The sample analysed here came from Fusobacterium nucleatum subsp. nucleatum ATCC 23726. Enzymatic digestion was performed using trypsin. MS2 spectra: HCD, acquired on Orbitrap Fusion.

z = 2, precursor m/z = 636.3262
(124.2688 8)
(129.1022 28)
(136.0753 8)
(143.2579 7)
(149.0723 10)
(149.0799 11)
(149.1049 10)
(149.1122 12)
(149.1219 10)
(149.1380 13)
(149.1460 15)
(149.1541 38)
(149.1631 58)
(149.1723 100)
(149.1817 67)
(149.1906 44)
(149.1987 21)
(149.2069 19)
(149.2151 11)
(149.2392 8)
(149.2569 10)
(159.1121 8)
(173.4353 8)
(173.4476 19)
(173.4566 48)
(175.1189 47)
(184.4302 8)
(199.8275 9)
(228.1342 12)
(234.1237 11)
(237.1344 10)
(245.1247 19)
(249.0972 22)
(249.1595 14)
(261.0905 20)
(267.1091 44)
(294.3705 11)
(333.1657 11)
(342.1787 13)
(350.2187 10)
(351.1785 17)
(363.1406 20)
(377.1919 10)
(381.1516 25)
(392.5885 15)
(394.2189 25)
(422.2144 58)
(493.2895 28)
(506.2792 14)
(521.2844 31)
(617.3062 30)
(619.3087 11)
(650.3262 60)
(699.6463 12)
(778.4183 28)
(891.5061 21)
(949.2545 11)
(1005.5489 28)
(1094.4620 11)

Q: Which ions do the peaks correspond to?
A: y5 = 650.3262, y1 = 175.1189, b2 = 267.1091, y8 = 1005.5489, y6 = 778.4183, internal HNIK = 493.2895, b3 = 381.1516, b2-H2O = 249.0972, y7 = 891.5061, b3-H2O = 363.1406, immonium Y = 136.0753

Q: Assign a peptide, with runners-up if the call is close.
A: EHNIKPSYQR
Match probability: 99%
Other candidates: none found

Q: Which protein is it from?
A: Transcriptional regulator, Fur family (fur, D5RF72), residues 16 to 25.

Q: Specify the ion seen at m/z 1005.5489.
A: Peak m/z 1005.5489 -> y8: the last 8 residues (NIKPSYQR), charge 1+.

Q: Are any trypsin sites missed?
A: None.

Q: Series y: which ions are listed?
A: y1, y5, y6, y7 and y8.